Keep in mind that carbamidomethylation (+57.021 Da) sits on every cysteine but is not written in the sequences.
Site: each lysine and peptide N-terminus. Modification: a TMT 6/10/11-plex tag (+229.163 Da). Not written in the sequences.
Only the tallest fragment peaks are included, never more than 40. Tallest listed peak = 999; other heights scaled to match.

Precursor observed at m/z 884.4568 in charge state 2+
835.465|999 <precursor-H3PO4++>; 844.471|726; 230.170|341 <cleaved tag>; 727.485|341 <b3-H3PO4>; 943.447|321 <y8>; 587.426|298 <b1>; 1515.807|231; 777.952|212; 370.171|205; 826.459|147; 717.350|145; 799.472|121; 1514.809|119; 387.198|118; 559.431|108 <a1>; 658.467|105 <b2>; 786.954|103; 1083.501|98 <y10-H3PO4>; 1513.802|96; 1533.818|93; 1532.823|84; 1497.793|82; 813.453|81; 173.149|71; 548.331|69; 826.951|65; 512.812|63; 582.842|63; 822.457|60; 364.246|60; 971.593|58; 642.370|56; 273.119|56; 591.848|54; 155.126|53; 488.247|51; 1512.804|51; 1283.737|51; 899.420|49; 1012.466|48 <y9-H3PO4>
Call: KAS[Phospho]DNEEAPLR - 90%
Chemical formula: C66[13C]8H125N18[15N]2O27P; Theoretical neutral mass: 1766.8970 Da; Share of listed intensity explained: 43%; Cleavages seen: 3 of 10; Source protein: Anion exchange protein 4 (SLC4A9, Q96Q91); Protein's organism: Homo sapiens; Neutral mass: 1766.899 Da; Order not shown by the fragments: D4-R11

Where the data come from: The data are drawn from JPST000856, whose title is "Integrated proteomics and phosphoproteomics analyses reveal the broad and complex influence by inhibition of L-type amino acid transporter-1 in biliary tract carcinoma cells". Organism(s): Homo sapiens. Sample details: strain: HuCCT1; material: biliary tract cancer cells; extract: IMAC phosphopeptide enrichment. Proteolysis was carried out with trypsin. Note that the instrument was Q Exactive.